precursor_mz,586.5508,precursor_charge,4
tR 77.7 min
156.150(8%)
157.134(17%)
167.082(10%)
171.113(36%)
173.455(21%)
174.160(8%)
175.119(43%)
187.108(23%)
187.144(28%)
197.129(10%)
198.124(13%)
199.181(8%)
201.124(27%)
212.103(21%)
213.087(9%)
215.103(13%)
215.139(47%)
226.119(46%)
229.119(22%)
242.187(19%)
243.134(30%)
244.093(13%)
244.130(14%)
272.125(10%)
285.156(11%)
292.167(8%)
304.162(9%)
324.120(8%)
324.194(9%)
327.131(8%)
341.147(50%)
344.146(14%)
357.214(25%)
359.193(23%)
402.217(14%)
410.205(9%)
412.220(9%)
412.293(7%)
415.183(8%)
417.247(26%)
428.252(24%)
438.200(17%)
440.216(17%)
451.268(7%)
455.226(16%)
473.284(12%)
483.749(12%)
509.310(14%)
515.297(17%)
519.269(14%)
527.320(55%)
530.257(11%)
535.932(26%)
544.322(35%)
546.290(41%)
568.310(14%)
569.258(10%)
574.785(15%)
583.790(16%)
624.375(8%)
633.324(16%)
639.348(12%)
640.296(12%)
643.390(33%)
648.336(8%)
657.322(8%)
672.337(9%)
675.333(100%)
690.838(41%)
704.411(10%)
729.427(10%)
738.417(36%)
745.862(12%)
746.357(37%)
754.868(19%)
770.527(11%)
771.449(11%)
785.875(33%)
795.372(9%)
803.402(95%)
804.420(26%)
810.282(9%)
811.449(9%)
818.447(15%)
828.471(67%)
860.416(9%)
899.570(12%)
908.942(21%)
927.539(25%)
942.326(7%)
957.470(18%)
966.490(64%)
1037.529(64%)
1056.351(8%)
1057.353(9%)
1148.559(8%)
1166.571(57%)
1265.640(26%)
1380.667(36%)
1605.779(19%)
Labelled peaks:
mz,ion
175.119,y1 +R
304.162,y2 +E
417.247,y3 +L
546.290,y4 +E
675.333,y5 +E
402.217,y6++ +K
966.490,y7 +Y
483.749,y7++
1037.529,y8 +A
519.269,y8++
1166.571,y9 +E
583.790,y9++
1265.640,y10 +V
633.324,y10++
1380.667,y11 +D
690.838,y11++
754.868,y12++ +Q
1605.779,y13 +P
535.932,y13+++
860.416,y14++ +N
908.942,y15++ +P
171.113,b2 +VA
412.293,b4 +IK
527.320,b5 +D
624.375,b6 +P
738.417,b7 +N
657.322,y5-H2O
1148.559,y9-H2O
574.785,y9-H2O++
745.862,y12-H2O++
746.357,y12-NH3++
509.310,b5-H2O
818.447,b8-NH3
187.108,DV-CO internal
198.124,PQ-CO internal
201.124,VE-CO internal
212.103,PN internal
213.087,DP internal
215.103,DV internal
215.139,EL-CO internal
226.119,PQ internal
229.119,VE internal
242.187,IK internal
243.134,EL internal
244.093,QD internal
244.130,KD internal
292.167,YK internal
327.131,DPN internal
341.147,PQD internal
344.146,DVE internal
357.214,IKD internal
415.183,DVEA internal
428.252,AIKD internal
440.216,PQDV internal
455.226,KDPN internal
569.258,PQDVE internal
640.296,PQDVEA internal
Sequence: VAIKDPNPQDVEAYKEELER
ID confidence: 0.99
Calculated mass: 2342.1754 Da | Error: -0.6 ppm | Explained intensity: 66% | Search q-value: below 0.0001 | Protein match: Peptidyl-prolyl cis-trans isomerase (HMPREF0397_1674, D5REN9) | Residues: 216-235 | Neutral mass: 2342.174 Da | Order not fixed by the main ion series: V1-A2, I3-K4

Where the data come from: organism=Fusobacterium nucleatum subsp. nucleatum ATCC 23726. Experimental condition: strain: ATCC 23726; material: cells; genome: NZ_CP028109.1. Digestion of the proteins employed trypsin. Which instrument and fragmentation? Orbitrap Fusion and HCD.